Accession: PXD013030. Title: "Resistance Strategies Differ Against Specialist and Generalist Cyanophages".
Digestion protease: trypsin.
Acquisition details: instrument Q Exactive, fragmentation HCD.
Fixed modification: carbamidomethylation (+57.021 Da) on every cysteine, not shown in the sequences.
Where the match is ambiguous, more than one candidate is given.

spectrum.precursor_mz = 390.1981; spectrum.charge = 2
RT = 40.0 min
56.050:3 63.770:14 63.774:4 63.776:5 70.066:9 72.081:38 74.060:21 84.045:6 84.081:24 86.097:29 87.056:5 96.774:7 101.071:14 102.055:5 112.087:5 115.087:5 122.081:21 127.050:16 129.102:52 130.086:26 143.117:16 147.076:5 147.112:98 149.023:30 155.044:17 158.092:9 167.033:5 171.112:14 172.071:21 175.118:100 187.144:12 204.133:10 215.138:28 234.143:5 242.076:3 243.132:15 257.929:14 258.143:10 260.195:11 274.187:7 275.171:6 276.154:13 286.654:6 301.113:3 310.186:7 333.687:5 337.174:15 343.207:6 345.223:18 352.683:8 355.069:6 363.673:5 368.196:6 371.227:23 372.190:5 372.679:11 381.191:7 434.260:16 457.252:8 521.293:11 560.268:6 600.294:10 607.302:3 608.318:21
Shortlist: {"GNSSSSLK": "99%"}
Modifications: none; Formula: C30H54N10O14; Theoretical neutral mass: 778.3821 Da; Matched intensity: 36%; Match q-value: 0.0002; Residues the ladder does not order: G1-N2
Fragment ions: y1 = 147.112; y2 = 260.195; y4 = 434.260; y5 = 521.293; y6 = 608.318; b2 = 172.071; y1-H2O = 129.102; y1-NH3 = 130.086; y7-H2O^2+ = 352.683; b2-NH3 = 155.044; b3-NH3 = 242.076; p-H2O^2+ = 381.191; imm. K-NH3 = 84.081; imm. L/I = 86.097; imm. N = 87.056